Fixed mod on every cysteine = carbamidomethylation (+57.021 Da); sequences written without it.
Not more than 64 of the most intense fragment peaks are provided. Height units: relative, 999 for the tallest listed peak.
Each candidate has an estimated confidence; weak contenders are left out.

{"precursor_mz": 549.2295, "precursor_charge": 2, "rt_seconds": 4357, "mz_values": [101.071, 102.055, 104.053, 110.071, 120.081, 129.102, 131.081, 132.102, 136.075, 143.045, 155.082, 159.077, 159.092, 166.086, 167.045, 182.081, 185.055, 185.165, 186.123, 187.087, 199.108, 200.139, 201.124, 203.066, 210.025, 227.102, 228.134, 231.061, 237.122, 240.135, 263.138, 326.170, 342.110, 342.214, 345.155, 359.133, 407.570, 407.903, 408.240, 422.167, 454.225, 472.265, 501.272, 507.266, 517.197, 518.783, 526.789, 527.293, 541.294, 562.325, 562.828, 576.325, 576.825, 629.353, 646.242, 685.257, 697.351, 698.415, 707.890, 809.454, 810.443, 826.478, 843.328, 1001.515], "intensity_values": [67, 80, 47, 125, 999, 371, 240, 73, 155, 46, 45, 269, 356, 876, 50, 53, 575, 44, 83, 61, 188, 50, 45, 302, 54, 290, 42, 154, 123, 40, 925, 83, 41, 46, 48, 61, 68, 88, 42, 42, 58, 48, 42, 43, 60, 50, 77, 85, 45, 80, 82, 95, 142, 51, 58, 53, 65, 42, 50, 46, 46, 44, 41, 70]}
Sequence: SAWGDEQSAF - 0.99
Mods: none
Formula: C48H64N12O18
Precursor mass error: -1.6 ppm
Matched intensity: 37%
Cleavages seen: 6 of 9
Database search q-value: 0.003
Source protein: Gap junction alpha-1 protein (GJA1, P17302)
Position in protein: 43-52
Protein's organism: Homo sapiens
Observed mass: 1096.444 Da
Cleavage: one end was not made by the enzyme
Fragment ions:
ion	m/z
y_1	166.09
y_2	237.12
b_2	159.08
b_3	345.16
b_5	517.20
b_6	646.24
b_8-H2O	843.33
a_2	131.08
internal-WGD	359.13
imm(Q)	101.07
imm(E)	102.06
imm(F)	120.08
imm(W)	159.09

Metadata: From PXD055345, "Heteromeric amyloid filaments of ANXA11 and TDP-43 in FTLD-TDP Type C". This sample is of Homo sapiens origin. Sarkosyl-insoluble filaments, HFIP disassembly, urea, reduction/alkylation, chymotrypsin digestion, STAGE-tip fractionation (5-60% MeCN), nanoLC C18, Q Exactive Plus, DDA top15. Sample conditions: material: prefrontal cortex, sarkosyl-insoluble filament extract; clinical group: FTLD-TDP type C; extract: sarkosyl-insoluble, chymotrypsin digest; fraction: 1. Peptides were generated by digestion with chymotrypsin. Measured on Q Exactive Plus (HCD).